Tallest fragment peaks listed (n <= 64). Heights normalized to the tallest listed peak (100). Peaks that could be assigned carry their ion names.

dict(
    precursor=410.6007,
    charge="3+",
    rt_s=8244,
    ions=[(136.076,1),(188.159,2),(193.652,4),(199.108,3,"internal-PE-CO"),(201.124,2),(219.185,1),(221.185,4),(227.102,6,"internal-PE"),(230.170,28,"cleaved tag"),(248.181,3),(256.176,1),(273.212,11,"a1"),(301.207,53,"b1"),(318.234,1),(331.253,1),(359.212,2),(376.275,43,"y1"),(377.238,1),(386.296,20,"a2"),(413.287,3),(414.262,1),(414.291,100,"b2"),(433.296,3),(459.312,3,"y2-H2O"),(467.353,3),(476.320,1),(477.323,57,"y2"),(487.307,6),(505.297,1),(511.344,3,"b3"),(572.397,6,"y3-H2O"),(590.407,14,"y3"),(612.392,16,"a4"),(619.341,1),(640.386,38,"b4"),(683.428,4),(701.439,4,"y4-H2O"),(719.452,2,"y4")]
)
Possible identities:
1. [TMT6plex]-AIPELTK[TMT6plex] 0.65
2. [TMT6plex]-ALPELTK[TMT6plex] 0.35
Precursor neutral mass: 1228.780 Da

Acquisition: The sample was prepared from Homo sapiens. Proteogenomic study of lung adenocarcinoma in never-smokers lacking EGFR and ALK alterations, integrating genome, transcriptome and TMT-based proteome and phosphoproteome of tumors and adjacent normal tissue. Tumors were classified into proliferation, immune, angiogenesis and metabolism subgroups with distinct outcomes. Each run is one high-pH fraction of a TMT 10-plex set mixing several patients' samples. Experimental condition: material: lung tissue; clinical group: never-smoker lung adenocarcinoma without EGFR or ALK alteration; extract: tryptic peptides, high-pH reversed-phase fraction, global proteome; fraction: 8. enzyme=trypsin. The mass spectrometer used was Q Exactive, with HCD as the fragmentation method.